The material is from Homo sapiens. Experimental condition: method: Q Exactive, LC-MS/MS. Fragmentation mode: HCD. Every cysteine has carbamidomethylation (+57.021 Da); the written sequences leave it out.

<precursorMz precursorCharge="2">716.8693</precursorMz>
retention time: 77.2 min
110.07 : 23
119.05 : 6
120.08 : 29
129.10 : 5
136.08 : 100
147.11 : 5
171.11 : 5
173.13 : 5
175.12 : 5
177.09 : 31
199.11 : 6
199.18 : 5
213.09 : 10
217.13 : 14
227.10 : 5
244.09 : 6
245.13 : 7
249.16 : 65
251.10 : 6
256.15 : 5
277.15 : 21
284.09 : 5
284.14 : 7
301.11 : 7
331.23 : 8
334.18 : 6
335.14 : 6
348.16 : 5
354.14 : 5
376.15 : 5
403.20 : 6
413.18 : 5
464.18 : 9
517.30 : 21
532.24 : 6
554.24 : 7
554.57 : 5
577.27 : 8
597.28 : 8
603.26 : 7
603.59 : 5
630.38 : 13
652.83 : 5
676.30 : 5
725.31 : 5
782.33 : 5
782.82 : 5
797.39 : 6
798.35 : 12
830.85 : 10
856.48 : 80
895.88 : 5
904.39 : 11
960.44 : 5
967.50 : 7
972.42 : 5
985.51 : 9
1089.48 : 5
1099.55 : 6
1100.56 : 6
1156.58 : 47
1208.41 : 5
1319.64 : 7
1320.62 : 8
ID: IYGNEPEIGEALK
Chance of being right: 99%
Modified residues: none
Monoisotopic mass: 1431.7246 Da
Precursor error: -0.4 ppm
Explained intensity: 59%
Bond coverage: 9 of 12
Source protein: Aldo-keto reductase family 1 member A1 (AKR1A1, P14550)
Position in protein: 49-61
Species: Homo sapiens
Precursor neutral mass: 1431.724 Da
Stretches of unproven order: P6-E7, G9-E10, A11-L12
Annotated peaks: 136.08: Imm-Y, 856.48: y8, 249.16: a2, 1156.58: y11, 517.30: y5, 277.15: b2, 630.38: y6, 464.18: int YGNE, 985.51: y9, 331.23: y3, 577.27: b5, 301.11: int GNE, 967.50: y9-H2O, 1319.64: y12, 334.18: b3, 335.14: int YGN, 1100.56: y10 iso1, 244.09: int NE, 1099.55: y10, 199.11: int EP-CO, 147.11: y1, 227.10: int EP, 129.10: y1-H2O, 171.11: int IG